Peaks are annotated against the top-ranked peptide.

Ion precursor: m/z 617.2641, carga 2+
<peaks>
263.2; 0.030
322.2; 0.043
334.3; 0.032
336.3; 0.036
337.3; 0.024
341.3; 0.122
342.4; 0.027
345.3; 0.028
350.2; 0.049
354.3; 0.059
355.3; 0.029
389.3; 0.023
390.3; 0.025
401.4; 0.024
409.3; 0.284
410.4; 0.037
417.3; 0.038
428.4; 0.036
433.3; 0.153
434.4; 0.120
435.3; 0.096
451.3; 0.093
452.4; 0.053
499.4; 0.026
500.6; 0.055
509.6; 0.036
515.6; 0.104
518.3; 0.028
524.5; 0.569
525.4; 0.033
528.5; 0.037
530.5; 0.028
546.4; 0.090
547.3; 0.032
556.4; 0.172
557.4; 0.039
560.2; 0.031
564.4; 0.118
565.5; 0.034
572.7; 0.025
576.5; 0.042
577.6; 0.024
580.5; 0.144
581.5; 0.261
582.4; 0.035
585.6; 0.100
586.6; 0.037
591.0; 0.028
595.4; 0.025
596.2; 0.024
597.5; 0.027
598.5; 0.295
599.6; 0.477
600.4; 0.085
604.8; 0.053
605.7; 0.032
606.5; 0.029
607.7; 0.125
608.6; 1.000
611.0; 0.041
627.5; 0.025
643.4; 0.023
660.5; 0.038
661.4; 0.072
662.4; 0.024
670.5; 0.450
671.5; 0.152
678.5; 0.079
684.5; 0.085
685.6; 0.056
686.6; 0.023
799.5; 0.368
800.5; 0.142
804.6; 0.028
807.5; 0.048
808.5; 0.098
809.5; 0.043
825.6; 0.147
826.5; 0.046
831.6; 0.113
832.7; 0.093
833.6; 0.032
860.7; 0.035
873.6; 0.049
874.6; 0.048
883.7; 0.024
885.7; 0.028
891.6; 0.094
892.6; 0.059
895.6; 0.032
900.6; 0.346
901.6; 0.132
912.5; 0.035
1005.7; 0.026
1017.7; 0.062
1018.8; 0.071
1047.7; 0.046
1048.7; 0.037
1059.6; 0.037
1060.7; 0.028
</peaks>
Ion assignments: {"322.2": "y2+", "334.3": "b3+", "409.3": "y3+", "410.4": "y3+ 13C", "417.3": "b4-H2O+", "435.3": "b4+", "524.5": "y8++", "546.4": "b5-H2O+", "547.3": "b5-H2O+ 13C", "556.4": "y4+", "557.4": "y4+ 13C", "564.4": "b5+", "565.5": "b5+ 13C", "608.6": "parent-H2O++", "660.5": "b6-H2O+", "661.4": "b6-NH3+", "662.4": "b6-NH3+ 13C", "670.5": "y5+", "671.5": "y5+ 13C", "678.5": "b6+", "799.5": "y6+", "800.5": "y6+ 13C", "807.5": "b7-H2O+", "808.5": "b7-NH3+", "809.5": "b7-NH3+ 13C", "825.6": "b7+", "826.5": "b7+ 13C", "900.6": "y7+", "901.6": "y7+ 13C", "912.5": "b8+", "1059.6": "b9+", "1060.7": "b9+ 13C"}
Candidate: ADFTENFSM[Oxidation]R, 0.99
Formula: C52H76N14O19S
Calculated monoisotopic mass: 1232.5132 Da
Mass error: +0.4 ppm
Explained intensity: 53%
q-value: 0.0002
Protein's organism: Selaginella moellendorffii
Residues the ladder does not order: A1-D2

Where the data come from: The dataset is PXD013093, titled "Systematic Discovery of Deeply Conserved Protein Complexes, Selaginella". Derived from Selaginella moellendorffii. Sample conditions: run type: fraction series; material: green tissue; extract: native protein extract, size exclusion chromatography; fraction: SEC fraction 05. Peptides were generated by digestion with trypsin. Instrument for these spectra: Orbitrap Fusion Lumos. The fragment scans are low resolution (about ±0.5 m/z).